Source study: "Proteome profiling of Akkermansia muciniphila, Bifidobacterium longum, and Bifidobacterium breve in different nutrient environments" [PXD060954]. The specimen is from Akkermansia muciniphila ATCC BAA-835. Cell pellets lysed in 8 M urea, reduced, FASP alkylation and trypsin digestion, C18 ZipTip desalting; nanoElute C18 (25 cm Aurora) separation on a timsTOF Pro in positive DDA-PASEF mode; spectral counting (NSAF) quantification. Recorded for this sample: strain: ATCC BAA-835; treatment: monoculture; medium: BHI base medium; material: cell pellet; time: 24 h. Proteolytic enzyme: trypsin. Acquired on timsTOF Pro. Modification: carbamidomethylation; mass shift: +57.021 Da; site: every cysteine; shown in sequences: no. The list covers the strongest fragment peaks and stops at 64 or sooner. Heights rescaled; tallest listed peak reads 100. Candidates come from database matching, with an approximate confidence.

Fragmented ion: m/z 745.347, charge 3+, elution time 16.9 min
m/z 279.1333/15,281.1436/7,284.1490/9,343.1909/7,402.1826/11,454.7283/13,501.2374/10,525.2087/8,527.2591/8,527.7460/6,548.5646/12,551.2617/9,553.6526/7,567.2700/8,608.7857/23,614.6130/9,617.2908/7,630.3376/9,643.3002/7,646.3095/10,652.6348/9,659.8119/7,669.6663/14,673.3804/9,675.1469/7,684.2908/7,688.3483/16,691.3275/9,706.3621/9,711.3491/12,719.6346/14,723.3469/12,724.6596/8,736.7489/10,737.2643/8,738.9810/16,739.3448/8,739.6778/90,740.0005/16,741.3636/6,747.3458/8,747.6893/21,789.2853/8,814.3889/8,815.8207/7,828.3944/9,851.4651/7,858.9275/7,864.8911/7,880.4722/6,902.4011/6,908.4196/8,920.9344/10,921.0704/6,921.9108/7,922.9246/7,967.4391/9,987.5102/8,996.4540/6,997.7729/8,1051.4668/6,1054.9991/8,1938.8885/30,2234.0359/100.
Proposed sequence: QTAPLCHVYYVSDANHVPY
Assignment confidence: toss-up
Peak labels:
2234.0359  parent
739.6778  parent-NH3³⁺
1938.8885  b17-NH3
279.1333  y2
501.2374  y9²⁺
967.4391  y16²⁺
739.3448  parent-H2O³⁺
617.2908  b10²⁺
902.4011  y8